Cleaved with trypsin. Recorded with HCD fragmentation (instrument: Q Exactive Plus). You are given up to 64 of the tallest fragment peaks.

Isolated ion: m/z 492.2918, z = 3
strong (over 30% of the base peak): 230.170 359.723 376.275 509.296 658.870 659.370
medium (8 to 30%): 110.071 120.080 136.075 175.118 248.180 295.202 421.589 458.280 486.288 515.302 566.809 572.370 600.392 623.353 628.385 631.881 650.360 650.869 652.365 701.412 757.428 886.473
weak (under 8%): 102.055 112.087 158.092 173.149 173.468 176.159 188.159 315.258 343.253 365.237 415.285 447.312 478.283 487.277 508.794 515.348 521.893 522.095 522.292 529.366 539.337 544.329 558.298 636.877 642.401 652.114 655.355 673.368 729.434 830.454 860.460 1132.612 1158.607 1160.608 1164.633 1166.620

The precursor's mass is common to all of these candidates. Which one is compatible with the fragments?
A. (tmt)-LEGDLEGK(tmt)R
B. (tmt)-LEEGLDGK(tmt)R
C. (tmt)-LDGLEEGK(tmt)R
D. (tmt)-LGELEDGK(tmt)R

The answer is C, (tmt)-LDGLEEGK(tmt)R. Matches among the b and y ions: 9 for A, 7 for B, 12 for C and 8 for D.

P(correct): 0.99
What each peak is: y1 (175.118), y3(2+) (295.202), y4(2+) (359.723), y7(2+) (509.296), y8 (1132.612), y8(2+) (566.809), b1 (343.253), b2 (458.280), b3 (515.302), b4 (628.385), b5 (757.428), b6 (886.473), y1-NH3 (158.092), y2-NH3 (515.348), y3-NH3 (572.370), y4-NH3 (701.412), y5-NH3 (830.454), y8-NH3(2+) (558.298), a1 (315.258), a4 (600.392), a5 (729.434), p-H2O(3+) (486.288), internal GK(tmt) (415.285), internal EGK(tmt) (544.329), internal EEGK(tmt) (673.368), Imm-E (102.055), Imm-R-NH3 (112.087), intact tag (230.170)